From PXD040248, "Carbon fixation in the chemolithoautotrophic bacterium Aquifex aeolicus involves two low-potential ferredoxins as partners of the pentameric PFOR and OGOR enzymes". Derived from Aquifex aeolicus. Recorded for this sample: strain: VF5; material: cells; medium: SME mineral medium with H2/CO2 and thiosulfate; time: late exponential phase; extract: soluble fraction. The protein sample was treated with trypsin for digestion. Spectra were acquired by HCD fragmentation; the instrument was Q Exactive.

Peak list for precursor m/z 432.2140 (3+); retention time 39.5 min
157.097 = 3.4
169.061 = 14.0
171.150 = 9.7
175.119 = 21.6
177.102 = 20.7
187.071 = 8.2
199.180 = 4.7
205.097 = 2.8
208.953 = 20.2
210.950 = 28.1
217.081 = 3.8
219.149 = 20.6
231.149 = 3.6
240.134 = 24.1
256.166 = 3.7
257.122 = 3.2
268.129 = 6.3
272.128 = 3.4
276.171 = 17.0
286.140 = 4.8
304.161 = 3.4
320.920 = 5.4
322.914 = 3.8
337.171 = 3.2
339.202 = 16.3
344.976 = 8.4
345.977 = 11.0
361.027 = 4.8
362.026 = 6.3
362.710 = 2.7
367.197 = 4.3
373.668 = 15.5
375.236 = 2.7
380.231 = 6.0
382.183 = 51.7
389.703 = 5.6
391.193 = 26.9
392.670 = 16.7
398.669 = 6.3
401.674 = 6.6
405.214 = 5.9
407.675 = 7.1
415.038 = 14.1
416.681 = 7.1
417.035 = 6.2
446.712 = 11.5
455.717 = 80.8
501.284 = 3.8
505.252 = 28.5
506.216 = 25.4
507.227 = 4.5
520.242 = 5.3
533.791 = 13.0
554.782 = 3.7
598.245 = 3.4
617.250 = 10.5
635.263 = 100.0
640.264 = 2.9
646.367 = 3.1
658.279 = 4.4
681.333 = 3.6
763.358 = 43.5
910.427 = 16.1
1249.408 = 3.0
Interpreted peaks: y(5)+ 635.263 | y(7)++ 455.717 | y(6)++ 382.183 | y(6)+ 763.358 | y(8)++ 505.252 | y(3)+ 391.193 | y(4)+ 506.216 | y(1)+ 175.119 | internal FK 276.171 | y(7)+ 910.427 | y(6)-NH3++ 373.668 | b(2)-H2O+ 169.061 | y(7)-H2O++ 446.712 | y(5)-H2O+ 617.250 | b(2)+ 187.071 | b(3)-H2O+ 268.129 | internal FKE 405.214 | internal FKED 520.242 | b(3)+ 286.140 | b(4)-H2O+ 367.197 | internal SE 217.081 | y(9)++ 554.782 | internal GVV 256.166 | internal GV 157.097 | y(2)+ 304.161 | y(8)+++ 337.171 | internal VFK 375.236
Peptide call: EGVVFKEDSER, 99%
Monoisotopic mass: 1293.6201 Da | Error: +0.1 ppm | Matched intensity: 62% | Bonds covered: 9 of 10 | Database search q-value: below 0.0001 | From protein: RNA ligase (ENJ61_01390, A0A7C5Q8P1) | Order taken from the database: E1-G2